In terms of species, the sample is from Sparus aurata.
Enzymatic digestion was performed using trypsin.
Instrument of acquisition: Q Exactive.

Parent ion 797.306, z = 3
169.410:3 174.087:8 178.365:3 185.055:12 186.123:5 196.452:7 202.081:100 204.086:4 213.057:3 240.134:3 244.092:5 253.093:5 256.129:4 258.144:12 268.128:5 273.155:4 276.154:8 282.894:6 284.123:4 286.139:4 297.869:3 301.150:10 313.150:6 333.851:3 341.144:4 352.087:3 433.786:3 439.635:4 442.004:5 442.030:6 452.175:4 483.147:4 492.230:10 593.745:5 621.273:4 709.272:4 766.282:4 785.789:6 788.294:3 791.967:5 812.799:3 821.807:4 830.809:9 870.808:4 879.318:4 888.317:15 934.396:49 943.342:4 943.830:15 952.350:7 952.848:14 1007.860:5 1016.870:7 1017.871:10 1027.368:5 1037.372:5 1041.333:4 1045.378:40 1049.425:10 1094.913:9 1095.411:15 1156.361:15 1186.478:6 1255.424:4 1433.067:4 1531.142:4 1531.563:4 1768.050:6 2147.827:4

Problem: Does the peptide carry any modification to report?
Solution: Negative.

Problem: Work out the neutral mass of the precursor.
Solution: Take the m/z, subtract 1.00728, multiply what remains by 3, and you get 2388.896 Da.

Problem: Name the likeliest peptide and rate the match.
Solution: SNVGEQDEDDDHDPSEESEEK
ID confidence: confident

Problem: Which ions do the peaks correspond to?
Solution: 276.154 y2 | 492.230 y4 | 621.273 y5 | 934.396 y8 | 1049.425 y9 | 1186.478 y10 | 593.745 y10 2+ | 1531.563 y13 | 766.282 y13 2+ | 830.809 y14 2+ | 888.317 y15 2+ | 952.350 y16 2+ | 1016.870 y17 2+ | 1045.378 y18 2+ | 1094.913 y19 2+ | 202.081 b2 | 301.150 b3 | 258.144 y2-H2O | 821.807 y14-H2O 2+ | 879.318 y15-H2O 2+ | 943.342 y16-H2O 2+ | 943.830 y16-NH3 2+ | 1007.860 y17-H2O 2+ | 185.055 b2-NH3 | 284.123 b3-NH3 | 341.144 b4-NH3 | 174.087 a2 | 273.155 a3 | 244.092 internal QD | 253.093 internal DH | 268.128 internal VGE-H2O | 286.139 internal VGE | 483.147 internal DDDH | 952.848 y16 2+ iso1 | 1095.411 y19 2+ iso1

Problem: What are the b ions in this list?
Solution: b2 and b3.